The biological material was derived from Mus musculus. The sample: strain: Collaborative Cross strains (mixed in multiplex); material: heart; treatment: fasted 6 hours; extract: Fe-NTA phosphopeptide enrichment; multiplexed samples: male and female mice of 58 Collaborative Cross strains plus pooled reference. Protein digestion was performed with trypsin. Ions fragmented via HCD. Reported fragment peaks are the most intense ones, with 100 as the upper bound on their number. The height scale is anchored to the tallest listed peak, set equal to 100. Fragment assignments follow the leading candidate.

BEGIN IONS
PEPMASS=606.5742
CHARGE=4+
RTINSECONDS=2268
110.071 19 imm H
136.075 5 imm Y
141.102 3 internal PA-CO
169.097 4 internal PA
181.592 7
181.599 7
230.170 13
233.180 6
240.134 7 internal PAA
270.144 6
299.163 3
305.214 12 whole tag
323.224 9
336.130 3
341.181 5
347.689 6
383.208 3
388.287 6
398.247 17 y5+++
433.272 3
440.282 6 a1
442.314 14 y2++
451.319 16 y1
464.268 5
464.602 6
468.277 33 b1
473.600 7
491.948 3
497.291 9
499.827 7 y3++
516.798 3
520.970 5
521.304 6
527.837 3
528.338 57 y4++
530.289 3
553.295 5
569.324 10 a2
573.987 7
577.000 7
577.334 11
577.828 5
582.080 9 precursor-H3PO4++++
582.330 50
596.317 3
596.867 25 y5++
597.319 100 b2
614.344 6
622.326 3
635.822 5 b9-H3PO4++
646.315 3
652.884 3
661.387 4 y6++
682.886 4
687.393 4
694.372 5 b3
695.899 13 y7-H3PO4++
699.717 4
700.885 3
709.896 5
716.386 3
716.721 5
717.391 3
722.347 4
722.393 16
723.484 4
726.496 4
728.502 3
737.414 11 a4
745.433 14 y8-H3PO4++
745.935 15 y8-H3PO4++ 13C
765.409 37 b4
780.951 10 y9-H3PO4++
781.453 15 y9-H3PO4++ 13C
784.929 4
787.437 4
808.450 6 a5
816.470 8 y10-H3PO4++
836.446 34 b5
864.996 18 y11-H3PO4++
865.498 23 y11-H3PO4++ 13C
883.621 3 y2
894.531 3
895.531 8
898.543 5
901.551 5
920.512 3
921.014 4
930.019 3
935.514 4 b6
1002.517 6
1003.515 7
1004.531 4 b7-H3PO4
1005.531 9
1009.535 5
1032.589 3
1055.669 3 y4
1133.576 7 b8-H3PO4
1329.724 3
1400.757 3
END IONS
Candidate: [TMTpro]-YEPAAVS[Phospho]EHGDK[TMTpro]K[TMTpro] - 99%
Chemical formula: C86[13C]21H171N20[15N]6O34P; Matched intensity: 62%; Bonds covered: 12 of 12; Protein match: Sodium/potassium-transporting ATPase subunit alpha-1 (Atp1a1, Q8VDN2); Taxon: Mus musculus; Precursor neutral mass: 2422.268 Da